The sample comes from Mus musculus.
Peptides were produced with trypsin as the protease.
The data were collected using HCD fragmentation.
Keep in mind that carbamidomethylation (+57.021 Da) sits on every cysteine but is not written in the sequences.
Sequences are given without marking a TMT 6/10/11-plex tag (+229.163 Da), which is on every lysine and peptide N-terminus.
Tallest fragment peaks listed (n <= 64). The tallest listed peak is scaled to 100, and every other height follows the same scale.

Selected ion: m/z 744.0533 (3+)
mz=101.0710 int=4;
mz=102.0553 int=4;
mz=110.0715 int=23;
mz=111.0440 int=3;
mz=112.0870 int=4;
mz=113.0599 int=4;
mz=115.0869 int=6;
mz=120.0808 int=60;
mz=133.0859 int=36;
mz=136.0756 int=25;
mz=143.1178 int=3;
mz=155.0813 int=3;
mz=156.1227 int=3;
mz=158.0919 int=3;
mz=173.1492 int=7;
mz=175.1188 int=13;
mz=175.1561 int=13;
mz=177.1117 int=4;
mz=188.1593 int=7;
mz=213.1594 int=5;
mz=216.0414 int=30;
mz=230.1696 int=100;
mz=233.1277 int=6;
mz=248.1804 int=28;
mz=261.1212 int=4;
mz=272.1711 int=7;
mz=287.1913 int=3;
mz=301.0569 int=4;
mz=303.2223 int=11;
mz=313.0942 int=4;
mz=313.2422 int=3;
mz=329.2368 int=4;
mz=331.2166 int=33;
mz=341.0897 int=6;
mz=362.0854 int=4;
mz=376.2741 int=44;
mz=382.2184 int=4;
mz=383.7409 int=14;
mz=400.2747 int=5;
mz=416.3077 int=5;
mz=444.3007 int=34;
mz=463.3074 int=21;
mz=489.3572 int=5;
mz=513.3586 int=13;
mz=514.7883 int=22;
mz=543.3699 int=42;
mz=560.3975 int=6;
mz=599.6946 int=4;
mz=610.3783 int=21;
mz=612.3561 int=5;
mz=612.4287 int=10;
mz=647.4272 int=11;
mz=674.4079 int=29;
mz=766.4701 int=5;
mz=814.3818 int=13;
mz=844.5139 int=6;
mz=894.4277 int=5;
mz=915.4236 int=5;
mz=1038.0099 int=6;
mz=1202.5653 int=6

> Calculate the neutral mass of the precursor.
2229.138 Da, calculated as (m/z − 1.00728) × 3.

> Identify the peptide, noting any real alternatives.
1) TLVMAVY(+79.97)DFDRFSK 99%

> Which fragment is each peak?
112.0870 imm. R-NH3, 120.0808 imm. F, 136.0756 imm. Y, 213.1594 internal-LV, 216.0414 imm. Y(ph), 230.1696 tag ion, 303.2223 a1+, 331.2166 b1+, 376.2741 y1+, 383.7409 y4++, 416.3077 a2+, 444.3007 b2+, 463.3074 y2+, 514.7883 y6++, 543.3699 b3+, 610.3783 y3+, 674.4079 b4+, 766.4701 y4+, 844.5139 b6+, 1202.5653 b8+

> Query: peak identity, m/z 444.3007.
The m/z 444.3007 peak is b2+, meaning the first 2 residues (TL), charge 1+.